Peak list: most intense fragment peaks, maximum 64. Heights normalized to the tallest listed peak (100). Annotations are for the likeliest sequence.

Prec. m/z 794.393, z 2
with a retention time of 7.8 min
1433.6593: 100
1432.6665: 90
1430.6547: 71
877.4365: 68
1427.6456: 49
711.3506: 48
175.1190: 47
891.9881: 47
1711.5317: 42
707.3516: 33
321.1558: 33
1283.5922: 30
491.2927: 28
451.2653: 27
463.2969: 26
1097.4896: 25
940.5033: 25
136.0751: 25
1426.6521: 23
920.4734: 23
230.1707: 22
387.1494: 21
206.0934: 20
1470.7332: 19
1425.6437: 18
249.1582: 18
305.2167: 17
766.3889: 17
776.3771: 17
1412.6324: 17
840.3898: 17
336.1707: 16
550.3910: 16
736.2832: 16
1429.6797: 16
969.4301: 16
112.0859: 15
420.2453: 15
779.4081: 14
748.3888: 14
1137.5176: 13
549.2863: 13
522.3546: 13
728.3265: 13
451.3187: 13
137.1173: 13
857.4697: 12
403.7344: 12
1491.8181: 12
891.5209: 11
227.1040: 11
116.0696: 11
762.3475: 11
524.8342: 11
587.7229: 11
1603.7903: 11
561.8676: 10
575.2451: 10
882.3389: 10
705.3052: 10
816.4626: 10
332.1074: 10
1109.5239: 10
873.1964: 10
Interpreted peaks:
112.0859 imm(R-NH3)
136.0751 imm(Y)
175.1190 y1
321.1558 y2-NH3
387.1494 internal QEE
451.2653 y3
463.2969 a1
491.2927 b1
711.3506 y5
748.3888 b3
840.3898 y6
877.4365 b4
969.4301 y7
1097.4896 y8
1109.5239 a6
1137.5176 b6
Top hit: (tmtpro)-WQEEMELYR
Confidence: 99%
Other possibilities: none in contention
Modifications: a TMTpro tag on the N-terminus; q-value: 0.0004; Protein match: Apolipoprotein A-I (APOA1, P02647); Location: 132-140; Species: Homo sapiens; Neutral mass: 1586.771 Da; Order not fixed by the main ion series: M5-E6, L7-Y8

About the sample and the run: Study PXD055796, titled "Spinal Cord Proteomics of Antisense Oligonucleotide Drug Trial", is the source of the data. The sample derives from Homo sapiens. Sample details: run type: fraction series; material: spinal cord tissue; extract: high-pH reversed-phase peptide fraction; fraction: 55. Enzyme used for proteolysis: trypsin. Mass spectrometer: Orbitrap Astral. Fragmentation method: HCD.